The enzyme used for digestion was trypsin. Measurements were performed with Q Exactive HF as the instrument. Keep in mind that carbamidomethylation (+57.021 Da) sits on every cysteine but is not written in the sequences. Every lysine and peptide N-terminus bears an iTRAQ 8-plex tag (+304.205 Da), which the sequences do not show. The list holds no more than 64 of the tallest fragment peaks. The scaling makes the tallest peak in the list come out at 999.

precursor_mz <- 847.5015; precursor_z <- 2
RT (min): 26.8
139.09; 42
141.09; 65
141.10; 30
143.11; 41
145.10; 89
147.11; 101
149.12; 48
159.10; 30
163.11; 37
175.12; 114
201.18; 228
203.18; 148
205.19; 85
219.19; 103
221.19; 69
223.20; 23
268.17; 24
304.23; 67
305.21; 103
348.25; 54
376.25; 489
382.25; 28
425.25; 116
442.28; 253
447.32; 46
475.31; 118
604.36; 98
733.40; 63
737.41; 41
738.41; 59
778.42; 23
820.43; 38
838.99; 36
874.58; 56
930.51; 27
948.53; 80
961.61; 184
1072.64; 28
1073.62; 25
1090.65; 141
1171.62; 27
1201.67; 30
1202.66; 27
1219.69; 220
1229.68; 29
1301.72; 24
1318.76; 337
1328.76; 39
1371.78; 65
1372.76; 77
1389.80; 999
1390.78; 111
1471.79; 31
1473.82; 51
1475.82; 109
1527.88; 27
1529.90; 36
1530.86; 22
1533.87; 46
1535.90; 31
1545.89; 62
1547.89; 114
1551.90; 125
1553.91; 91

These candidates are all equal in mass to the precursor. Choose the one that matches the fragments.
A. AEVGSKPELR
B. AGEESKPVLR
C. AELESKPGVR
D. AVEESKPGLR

D, sequence AVEESKPGLR. Matches among the b and y ions: 5 for A, 3 for B, 3 for C and 12 for D.

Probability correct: 0.99
What each peak is: 175.12 is y(1) | 268.17 is PGL internal | 305.21 is whole tag | 348.25 is a(1) | 376.25 is b(1) | 425.25 is y(4)-17 | 442.28 is y(4) | 447.32 is a(2) | 475.31 is b(2) | 604.36 is b(3) | 733.40 is b(4) | 778.42 is EESK internal | 820.43 is b(5) | 838.99 is p-17(2+) | 874.58 is y(5) | 961.61 is y(6) | 1072.64 is y(7)-18 | 1073.62 is y(7)-17 | 1090.65 is y(7) | 1201.67 is y(8)-18 | 1202.66 is y(8)-17 | 1219.69 is y(8) | 1301.72 is y(9)-17 | 1318.76 is y(9) | 1389.80 is b(8)-17